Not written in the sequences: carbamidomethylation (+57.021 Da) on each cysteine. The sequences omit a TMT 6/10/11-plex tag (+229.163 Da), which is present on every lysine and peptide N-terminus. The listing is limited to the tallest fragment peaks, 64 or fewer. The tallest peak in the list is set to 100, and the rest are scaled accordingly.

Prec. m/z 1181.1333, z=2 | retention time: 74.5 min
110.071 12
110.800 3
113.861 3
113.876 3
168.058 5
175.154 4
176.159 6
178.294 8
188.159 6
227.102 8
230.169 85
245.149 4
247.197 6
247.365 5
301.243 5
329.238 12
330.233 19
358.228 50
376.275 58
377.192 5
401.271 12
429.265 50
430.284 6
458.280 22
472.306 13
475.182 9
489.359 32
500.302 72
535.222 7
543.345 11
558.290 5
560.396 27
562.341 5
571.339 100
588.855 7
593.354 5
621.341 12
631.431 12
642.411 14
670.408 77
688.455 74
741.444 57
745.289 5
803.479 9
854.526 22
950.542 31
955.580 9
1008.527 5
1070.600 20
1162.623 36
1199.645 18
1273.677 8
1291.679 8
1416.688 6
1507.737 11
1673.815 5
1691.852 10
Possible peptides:
- QAAAVALTDEPDFDGAALK	very strong, 99%
PTMs: only the fixed ones; Calculated monoisotopic mass: 2360.2629 Da; Bonds covered: 17 of 18; Source protein: Something about silencing protein 10 (Utp3, Q9JI13); Organism: Mus musculus; Precursor neutral mass: 2360.252 Da; Order not fixed by the main ion series: P11-D12
Fragment matches:
110.071 12 unassigned
110.800 3 unassigned
113.861 3 unassigned
113.876 3 unassigned
168.058 5 unassigned
175.154 4 unassigned
176.159 6 unassigned
178.294 8 unassigned
188.159 6 unassigned
227.102 8 internal EP
230.169 85 whole tag
245.149 4 unassigned
247.197 6 unassigned
247.365 5 unassigned
301.243 5 unassigned
329.238 12 unassigned
330.233 19 a1
358.228 50 b1
376.275 58 y1
377.192 5 unassigned
401.271 12 a2
429.265 50 b2
430.284 6 unassigned
458.280 22 unassigned
472.306 13 a3
475.182 9 internal PDFD
489.359 32 y2
500.302 72 b3
535.222 7 unassigned
543.345 11 a4
558.290 5 unassigned
560.396 27 y3
562.341 5 unassigned
571.339 100 b4
588.855 7 unassigned
593.354 5 unassigned
621.341 12 unassigned
631.431 12 y4
642.411 14 a5
670.408 77 b5
688.455 74 y5
741.444 57 b6
745.289 5 unassigned
803.479 9 y6
854.526 22 b7
950.542 31 y7
955.580 9 b8
1008.527 5 unassigned
1070.600 20 b9
1162.623 36 y9
1199.645 18 b10
1273.677 8 unassigned
1291.679 8 y10
1416.688 6 unassigned
1507.737 11 y12
1673.815 5 b14
1691.852 10 y14

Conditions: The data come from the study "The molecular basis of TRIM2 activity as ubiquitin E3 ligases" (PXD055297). The study covers Homo sapiens and Mus musculus. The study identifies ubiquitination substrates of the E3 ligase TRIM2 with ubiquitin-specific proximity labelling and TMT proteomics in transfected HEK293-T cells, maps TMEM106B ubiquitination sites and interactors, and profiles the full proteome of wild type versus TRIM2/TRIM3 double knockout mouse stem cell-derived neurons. Sample conditions: method: TMT isobaric labelling, high pH reversed-phase fractionation, nanoLC-MS/MS DDA; fraction: fraction 10. Digestion enzyme: trypsin. Method used for fragmentation: HCD.